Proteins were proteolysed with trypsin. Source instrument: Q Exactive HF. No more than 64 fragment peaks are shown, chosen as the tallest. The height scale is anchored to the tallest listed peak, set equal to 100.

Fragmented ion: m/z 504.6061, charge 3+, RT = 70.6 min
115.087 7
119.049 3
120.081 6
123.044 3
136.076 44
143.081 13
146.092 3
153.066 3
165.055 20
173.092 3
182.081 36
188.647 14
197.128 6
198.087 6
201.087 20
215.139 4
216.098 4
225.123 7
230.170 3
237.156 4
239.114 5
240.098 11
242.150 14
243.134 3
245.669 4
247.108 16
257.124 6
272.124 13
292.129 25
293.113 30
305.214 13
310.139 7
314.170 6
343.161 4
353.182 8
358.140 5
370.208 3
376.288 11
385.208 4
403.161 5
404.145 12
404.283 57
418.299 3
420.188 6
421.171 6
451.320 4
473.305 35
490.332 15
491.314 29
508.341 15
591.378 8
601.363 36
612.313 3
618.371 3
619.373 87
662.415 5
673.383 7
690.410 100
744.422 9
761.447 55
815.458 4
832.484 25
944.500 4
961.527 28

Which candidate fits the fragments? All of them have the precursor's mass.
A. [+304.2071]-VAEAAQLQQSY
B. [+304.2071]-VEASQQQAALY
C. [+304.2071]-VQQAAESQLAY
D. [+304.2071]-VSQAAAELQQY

(D)
Tally of matched b and y ions: 2 for A, 2 for B, 2 for C and 9 for D.

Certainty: firm, 99%
Interpreted peaks: 690.41 [b4], 619.37 [b3], 404.28 [b1], 761.45 [b5], 136.08 [imm(Y)], 601.36 [b3-H2O], 182.08 [y1], 473.31 [b2-H2O], 293.11 [y2-NH3], 491.31 [b2], 961.53 [b7], 292.13 [y2-H2O], 832.48 [b6], 201.09 [internal AE], 242.15 [internal LQ], 305.21 [cleaved tag], 143.08 [internal AA], 272.12 [internal AAE], 376.29 [a1], 744.42 [b5-NH3], 591.38 [a3], 115.09 [internal AA-CO], 225.12 [internal EL-H2O], 310.14 [y2], 673.38 [b4-NH3], 420.19 [y3-H2O], 198.09 [internal SQ-H2O], 421.17 [y3-NH3], 314.17 [internal AEL], 257.12 [internal QQ], 662.42 [a4], 385.21 [internal AAEL], 944.50 [b7-NH3], 216.10 [internal SQ], 215.14 [internal EL-CO], 343.16 [internal AAAE], 815.46 [b6-NH3], 173.09 [internal AE-CO], 370.21 [internal LQQ], 243.13 [internal EL]